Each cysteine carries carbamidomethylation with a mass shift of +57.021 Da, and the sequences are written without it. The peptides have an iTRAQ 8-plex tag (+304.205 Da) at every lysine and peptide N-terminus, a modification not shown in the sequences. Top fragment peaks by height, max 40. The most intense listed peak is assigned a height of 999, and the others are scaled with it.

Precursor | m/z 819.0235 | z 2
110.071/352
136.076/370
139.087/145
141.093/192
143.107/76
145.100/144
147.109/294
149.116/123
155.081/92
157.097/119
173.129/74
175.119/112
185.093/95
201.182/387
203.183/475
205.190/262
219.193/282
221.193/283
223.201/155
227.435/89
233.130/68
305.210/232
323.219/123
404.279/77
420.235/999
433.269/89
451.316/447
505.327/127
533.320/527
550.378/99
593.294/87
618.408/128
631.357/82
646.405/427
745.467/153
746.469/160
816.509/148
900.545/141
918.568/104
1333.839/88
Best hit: DLIVATVAVK 99%
Modified residues: only the fixed ones
Elemental formula: C61[13C]14H133N17[15N]2O20
Theoretical neutral mass: 1636.0385 Da
Cleavages seen: 7 of 9
Matched peaks: 451.316 (y1), 550.378 (y2), 420.235 (b1), 533.320 (b2), 646.405 (b3), 745.467 (b4), 816.509 (b5), 505.327 (a2), 618.408 (a3), 305.210 (intact tag)

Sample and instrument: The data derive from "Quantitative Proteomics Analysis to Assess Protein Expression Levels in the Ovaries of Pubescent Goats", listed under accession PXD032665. The sample was obtained from Capra hircus. Sample details: strain: Anhui white goat; material: ovary; itraq mix: prepubertal and pubertal ovaries. The protein sample was treated with trypsin for digestion. MS/MS acquired on Q Exactive HF.